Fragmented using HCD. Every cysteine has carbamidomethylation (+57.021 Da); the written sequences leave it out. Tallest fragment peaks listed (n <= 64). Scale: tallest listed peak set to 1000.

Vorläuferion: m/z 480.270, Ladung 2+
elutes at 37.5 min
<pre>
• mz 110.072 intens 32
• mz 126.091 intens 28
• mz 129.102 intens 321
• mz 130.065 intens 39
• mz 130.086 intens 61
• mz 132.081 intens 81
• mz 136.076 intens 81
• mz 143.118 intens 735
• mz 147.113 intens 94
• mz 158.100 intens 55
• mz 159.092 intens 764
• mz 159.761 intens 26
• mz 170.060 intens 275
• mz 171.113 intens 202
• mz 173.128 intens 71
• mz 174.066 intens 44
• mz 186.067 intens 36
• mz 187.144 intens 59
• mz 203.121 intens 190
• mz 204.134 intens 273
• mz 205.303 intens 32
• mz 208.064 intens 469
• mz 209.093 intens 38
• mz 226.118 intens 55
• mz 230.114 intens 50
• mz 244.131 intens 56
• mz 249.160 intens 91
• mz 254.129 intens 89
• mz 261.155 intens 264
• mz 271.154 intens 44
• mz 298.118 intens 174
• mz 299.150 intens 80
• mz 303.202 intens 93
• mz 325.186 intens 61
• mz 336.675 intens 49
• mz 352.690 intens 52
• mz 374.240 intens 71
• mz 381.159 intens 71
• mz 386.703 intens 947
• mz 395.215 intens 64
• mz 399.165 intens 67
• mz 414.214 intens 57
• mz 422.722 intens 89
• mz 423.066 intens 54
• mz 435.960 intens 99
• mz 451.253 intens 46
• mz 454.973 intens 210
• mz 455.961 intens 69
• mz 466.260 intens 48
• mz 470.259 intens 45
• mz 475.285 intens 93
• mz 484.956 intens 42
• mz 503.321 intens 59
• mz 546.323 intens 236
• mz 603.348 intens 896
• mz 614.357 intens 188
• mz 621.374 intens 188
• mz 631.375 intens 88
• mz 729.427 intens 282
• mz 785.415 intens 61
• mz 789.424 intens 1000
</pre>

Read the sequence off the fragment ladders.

The 2+ precursor at m/z 480.270 corresponds to a neutral mass of 958.525 Da.

y series, read from the C-terminus, beginning at water plus a proton (19.018):
y1 147.113: +128.095 = K
y2 261.155: +114.042 = N
y3 374.240: +113.085 = L/I
y4 475.285: +101.045 = T
y5 546.323: +71.038 = A
y6 603.348: +57.025 = G
y7 789.424: +186.076 = W
What is left from the last y ion to MH+: 170.11 = a gap, perhaps A + V, or G + L/I

b series read N-terminus first; origin at a proton (1.007):
b2 171.113: +170.106 = a gap, perhaps A + V, or G + L/I
b4 414.214: +243.101 = a gap, perhaps D + Q, or E + N, or G + W

So far the sequence reads [gap 170.106]WGATLNK, with masses in place of the unread parts. Leu and Ile weigh the same, so both are written L.

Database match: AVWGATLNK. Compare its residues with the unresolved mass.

170.106 = AV (calculated 170.106)
The whole peptide comes to 958.524 Da, against 958.525 measured.

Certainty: 99%
Marked peaks: 129.102 = y1-H2O, 130.086 = y1-NH3, 143.118 = a2, 147.113 = y1, 159.092 = immonium W, 171.113 = b2, 230.114 = internal GAT, 244.131 = y2-NH3, 261.155 = y2, 374.240 = y3, 386.703 = y7-NH3++, 395.215 = y7++, 414.214 = b4, 475.285 = y4, 546.323 = y5, 603.348 = y6, 789.424 = y7